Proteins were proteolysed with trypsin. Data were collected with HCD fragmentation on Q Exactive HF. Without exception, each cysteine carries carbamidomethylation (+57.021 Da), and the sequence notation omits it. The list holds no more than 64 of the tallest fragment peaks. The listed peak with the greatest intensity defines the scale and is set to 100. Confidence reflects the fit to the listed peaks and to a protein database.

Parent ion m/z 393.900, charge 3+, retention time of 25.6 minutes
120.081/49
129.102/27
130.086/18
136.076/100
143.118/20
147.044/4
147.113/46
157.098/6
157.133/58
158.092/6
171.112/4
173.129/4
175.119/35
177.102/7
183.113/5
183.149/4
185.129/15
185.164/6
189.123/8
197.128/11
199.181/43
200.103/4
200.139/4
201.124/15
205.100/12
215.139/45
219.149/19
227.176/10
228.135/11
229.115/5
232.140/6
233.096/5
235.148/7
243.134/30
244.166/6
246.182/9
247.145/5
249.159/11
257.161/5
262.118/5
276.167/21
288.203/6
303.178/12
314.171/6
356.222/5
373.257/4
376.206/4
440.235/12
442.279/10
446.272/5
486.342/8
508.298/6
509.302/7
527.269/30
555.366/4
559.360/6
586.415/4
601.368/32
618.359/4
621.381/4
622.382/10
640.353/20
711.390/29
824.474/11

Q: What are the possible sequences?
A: ILELALSHGAR (secure, 99%)

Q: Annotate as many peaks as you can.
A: 175.119 (y1), 303.178 (y3), 440.235 (y4), 527.269 (y5), 640.353 (y6), 711.390 (y7), 824.474 (y8), 227.176 (b2), 356.222 (b3), 158.092 (y1-NH3), 199.181 (a2), 314.171 (int. ELA)

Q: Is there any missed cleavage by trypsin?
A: There are none.

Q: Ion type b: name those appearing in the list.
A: b2 and b3.